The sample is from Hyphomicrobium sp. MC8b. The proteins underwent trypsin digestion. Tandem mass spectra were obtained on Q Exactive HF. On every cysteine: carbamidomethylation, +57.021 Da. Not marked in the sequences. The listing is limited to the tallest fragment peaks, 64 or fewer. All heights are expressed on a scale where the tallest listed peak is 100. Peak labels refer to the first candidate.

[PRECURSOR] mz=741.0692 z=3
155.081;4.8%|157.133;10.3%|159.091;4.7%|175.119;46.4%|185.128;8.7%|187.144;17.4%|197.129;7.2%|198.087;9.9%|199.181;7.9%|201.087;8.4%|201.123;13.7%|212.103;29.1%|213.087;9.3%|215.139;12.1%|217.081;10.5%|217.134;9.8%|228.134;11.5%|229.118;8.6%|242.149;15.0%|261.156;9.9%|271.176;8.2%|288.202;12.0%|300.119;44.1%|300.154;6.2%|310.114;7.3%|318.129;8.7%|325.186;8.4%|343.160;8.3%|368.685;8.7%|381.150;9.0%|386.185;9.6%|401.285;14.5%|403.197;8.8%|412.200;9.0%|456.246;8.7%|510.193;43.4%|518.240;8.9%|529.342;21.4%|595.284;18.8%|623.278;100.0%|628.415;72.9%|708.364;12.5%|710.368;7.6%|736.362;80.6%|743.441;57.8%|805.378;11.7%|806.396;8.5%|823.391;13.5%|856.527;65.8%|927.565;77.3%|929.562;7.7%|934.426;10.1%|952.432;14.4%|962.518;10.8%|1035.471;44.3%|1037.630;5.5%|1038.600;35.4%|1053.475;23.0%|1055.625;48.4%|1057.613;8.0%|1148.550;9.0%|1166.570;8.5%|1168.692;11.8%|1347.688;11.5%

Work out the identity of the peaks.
{"y1 +R": 175.12, "y2 +I": 288.20, "y3 +L": 401.29, "y4 +Q": 529.34, "y5 +V": 628.42, "y6 +D": 743.44, "y7 +I": 856.53, "y8 +A": 927.57, "y9 +Q": 1055.63, "y10 +L": 1168.69, "b3 +HGD": 310.11, "b4 +A": 381.15, "b5 +E": 510.19, "b6 +I": 623.28, "b7 +I": 736.36, "b7++": 368.69, "b8 +S": 823.39, "b8++": 412.20, "b9 +E": 952.43, "b10 +T": 1053.48, "b11 +L": 1166.57, "y2-NH3": 271.18, "y9-NH3": 1038.60, "b8-H2O": 805.38, "b8-H2O++": 403.20, "b9-H2O": 934.43, "b10-H2O": 1035.47, "b10-H2O++": 518.24, "b11-H2O": 1148.55, "a6": 595.28, "a7": 708.36, "AI-CO internal": 157.13, "AI internal": 185.13, "TL-CO internal": 187.14, "TL-H2O internal": 197.13, "AE internal": 201.09, "IS internal": 201.12, "TL internal": 215.14, "SE internal": 217.08, "VQ internal": 228.13, "ID internal": 229.12, "LQ internal": 242.15, "SET-H2O internal": 300.12, "AID internal": 300.15, "SET internal": 318.13, "DVQ internal": 343.16, "IDVQ internal": 456.25}

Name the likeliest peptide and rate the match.
HGDAEIISETLQAIDVQLIR
Confidence: 99%

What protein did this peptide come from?
3-deoxy-D-manno-octulosonic acid transferase (SAMN04488557_2598, A0A1I7NLK6, Hyphomicrobium facile), residues 75 to 94.